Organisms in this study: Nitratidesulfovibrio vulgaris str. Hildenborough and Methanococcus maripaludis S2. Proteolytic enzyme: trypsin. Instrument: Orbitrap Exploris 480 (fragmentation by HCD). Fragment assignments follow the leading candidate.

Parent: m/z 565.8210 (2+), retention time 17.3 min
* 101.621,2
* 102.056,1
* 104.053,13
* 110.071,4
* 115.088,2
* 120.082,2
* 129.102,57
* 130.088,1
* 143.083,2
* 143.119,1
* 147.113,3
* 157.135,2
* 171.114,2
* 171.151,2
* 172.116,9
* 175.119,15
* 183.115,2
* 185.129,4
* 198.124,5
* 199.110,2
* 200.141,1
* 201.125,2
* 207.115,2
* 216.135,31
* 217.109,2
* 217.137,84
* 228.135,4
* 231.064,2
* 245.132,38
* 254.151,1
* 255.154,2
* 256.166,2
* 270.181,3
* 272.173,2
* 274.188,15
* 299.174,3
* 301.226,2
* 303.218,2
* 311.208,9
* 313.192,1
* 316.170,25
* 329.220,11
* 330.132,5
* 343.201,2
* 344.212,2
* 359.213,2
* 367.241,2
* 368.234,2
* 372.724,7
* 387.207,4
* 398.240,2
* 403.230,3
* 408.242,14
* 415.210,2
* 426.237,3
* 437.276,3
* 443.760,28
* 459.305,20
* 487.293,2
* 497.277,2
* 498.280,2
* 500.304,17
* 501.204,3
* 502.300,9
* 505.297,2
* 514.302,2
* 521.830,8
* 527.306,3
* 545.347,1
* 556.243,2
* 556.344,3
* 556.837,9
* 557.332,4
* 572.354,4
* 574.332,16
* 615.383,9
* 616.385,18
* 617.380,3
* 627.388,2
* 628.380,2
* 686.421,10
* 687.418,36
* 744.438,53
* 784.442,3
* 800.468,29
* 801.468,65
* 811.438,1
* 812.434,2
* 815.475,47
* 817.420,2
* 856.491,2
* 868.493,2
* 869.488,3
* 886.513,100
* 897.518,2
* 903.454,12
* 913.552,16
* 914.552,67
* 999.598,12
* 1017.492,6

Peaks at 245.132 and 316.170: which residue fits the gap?
Gap: 71.038 | Match: alanine (A) | Residue mass: 71.037

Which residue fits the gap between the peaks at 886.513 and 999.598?
The observed gap, 113.085, agrees with the residue mass of leucine or isoleucine (L/I), 113.084.

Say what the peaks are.
y1	175.12
y2	303.22
y4	459.31
y5	574.33
y6	687.42
y6²⁺	344.21
y7	744.44
y7²⁺	372.72
y8	815.48
y8²⁺	408.24
y9	886.51
y9²⁺	443.76
y10	999.60
y10²⁺	500.30
b2	245.13
b3	316.17
b4	387.21
y9-NH3	869.49
a2	217.14
a4	359.21
internal AA-CO	115.09
internal AA	143.08
internal GL-CO	143.12
internal LA-CO	157.14
internal GL	171.11
internal LA	185.13
internal LAA	256.17
immonium M	104.05

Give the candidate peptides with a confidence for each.
MLAAGLDGVKR (0.99)